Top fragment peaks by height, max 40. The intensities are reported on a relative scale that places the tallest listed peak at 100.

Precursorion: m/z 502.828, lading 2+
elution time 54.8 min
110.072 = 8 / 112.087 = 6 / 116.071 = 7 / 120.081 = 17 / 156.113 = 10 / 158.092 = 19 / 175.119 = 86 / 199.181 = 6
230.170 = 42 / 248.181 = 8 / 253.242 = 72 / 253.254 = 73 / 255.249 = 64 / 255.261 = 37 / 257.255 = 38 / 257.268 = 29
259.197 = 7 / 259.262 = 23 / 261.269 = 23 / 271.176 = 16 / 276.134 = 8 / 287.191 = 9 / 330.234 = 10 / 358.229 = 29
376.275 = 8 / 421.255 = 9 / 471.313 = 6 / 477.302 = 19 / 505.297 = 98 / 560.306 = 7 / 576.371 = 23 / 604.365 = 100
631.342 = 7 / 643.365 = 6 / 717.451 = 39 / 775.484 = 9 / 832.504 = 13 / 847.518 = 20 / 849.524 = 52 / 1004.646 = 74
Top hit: [TMT6plex]-GAFVLLR [99%]
Modifications: a TMT 6/10/11-plex tag on the N-terminus
Formula: C45[13C]4H82N11[15N]O10
Explained intensity: 52%
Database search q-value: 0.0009
Taxon: Pisum sativum
Neutral mass: 1003.641 Da
Marked peaks:
imm. R-NH3: 112.087
imm. F: 120.081
y1-NH3: 158.092
y1: 175.119
tag ion: 230.170
a1: 259.197
y2-NH3: 271.176
b1: 287.191
a2: 330.234
b2: 358.229
a3: 477.302
b3: 505.297
a4: 576.371
b4: 604.365
b5: 717.451
prec: 1004.646

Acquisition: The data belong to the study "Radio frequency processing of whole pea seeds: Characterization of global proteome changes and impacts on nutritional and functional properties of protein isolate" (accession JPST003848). The specimen is from Lathyrus oleraceus subsp. oleraceus. Sample details: material: seed protein isolate. The proteins underwent trypsin digestion. Acquisition instrument: Q Exactive.